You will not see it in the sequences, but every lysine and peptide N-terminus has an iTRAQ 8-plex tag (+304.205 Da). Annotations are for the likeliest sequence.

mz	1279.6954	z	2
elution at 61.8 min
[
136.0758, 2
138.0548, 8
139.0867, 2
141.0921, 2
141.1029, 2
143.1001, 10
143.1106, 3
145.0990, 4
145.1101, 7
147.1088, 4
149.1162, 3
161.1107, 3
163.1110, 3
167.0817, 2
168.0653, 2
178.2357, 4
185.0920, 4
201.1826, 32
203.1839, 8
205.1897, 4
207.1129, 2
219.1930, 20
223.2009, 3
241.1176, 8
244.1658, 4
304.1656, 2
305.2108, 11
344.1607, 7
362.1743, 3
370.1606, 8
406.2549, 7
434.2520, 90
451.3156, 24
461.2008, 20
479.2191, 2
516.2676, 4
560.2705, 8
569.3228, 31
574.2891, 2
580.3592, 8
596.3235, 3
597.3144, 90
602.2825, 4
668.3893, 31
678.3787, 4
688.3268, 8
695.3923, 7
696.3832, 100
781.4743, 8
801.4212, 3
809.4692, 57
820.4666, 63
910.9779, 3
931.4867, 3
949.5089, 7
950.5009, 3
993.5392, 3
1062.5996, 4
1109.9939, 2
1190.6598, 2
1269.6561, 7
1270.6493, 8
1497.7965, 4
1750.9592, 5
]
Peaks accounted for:
m/z 451.3156: y1+
m/z 580.3592: y2+
m/z 820.4666: y4+
m/z 949.5089: y5+
m/z 1062.5996: y6+
m/z 1190.6598: y7+
m/z 434.2520: b1+
m/z 597.3144: b2+
m/z 696.3832: b3+
m/z 809.4692: b4+
m/z 993.5392: b6+
m/z 1269.6561: b8+
m/z 931.4867: y5-H2O+
m/z 678.3787: b3-H2O+
m/z 406.2549: a1+
m/z 569.3228: a2+
m/z 668.3893: a3+
m/z 781.4743: a4+
m/z 167.0817: internal-PS-H2O
m/z 185.0920: internal-PS
m/z 241.1176: internal-PE[Methyl]
m/z 370.1606: internal-EPE[Methyl]
m/z 461.2008: internal-PSFE
m/z 560.2705: internal-PSFEV
m/z 688.3268: internal-PSFEVQ
m/z 136.0758: imm(Y)
m/z 305.2108: tag ion
m/z 1270.6493: b8+ 13C
Candidates: {"EYVLPSFEVQLEPE[Methyl]EK": 0.85}
Chemical formula: C104[13C]14H184N24[15N]2O36
Bond coverage: 12 of 15
Protein's organism: Bos taurus
Observed mass: 2557.376 Da

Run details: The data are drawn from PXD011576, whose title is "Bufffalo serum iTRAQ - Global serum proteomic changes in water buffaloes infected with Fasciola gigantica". Organism(s): Bos taurus. Conditions of this sample: material: serum; extract: abundant protein depletion (ProteoMiner), tryptic peptides. Peptides were produced with trypsin as the protease. Acquisition details: instrument LTQ Orbitrap, fragmentation HCD.